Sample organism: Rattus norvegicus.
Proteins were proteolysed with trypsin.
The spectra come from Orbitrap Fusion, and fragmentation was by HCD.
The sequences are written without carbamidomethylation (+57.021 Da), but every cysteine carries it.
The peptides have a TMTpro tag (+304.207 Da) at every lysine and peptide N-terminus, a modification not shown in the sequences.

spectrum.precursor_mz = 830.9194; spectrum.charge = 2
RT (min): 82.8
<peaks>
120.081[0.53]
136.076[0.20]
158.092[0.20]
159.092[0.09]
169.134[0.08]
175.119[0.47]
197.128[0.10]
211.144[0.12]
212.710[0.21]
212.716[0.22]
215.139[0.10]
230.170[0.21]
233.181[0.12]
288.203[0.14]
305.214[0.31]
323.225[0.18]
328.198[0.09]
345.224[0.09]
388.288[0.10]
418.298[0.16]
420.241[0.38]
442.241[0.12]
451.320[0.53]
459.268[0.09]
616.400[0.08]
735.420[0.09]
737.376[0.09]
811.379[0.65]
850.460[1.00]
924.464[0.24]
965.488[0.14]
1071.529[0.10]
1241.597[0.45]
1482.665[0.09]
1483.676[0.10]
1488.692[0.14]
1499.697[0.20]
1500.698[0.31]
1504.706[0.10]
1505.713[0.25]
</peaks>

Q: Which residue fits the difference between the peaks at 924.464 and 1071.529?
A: Peak-to-peak difference 147.065; matches phenylalanine (F), residue mass 147.068.

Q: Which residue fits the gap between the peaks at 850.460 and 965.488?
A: Peak-to-peak difference 115.028; matches aspartate (D), residue mass 115.027.

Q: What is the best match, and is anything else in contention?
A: DFEDIFMNGLR - 99%

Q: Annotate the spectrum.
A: 120.081 [Imm-F] | 158.092 [y1-NH3] | 175.119 [y1] | 288.203 [y2] | 305.214 [cleaved tag] | 328.198 [y3-NH3] | 345.224 [y3] | 420.241 [b1] | 442.241 [y4-NH3] | 459.268 [y4] | 737.376 [y6] | 811.379 [b4] | 850.460 [y7] | 924.464 [b5] | 965.488 [y8] | 1071.529 [b6] | 1241.597 [y10]

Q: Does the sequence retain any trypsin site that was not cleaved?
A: None were missed.

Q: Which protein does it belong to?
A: Interferon-induced, double-stranded RNA-activated protein kinase (Eif2ak2, Q63184), residues 197 to 207.

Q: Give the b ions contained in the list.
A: b1, b4, b5 and b6.

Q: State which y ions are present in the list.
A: y1, y2, y3, y4, y6, y7, y8 and y10.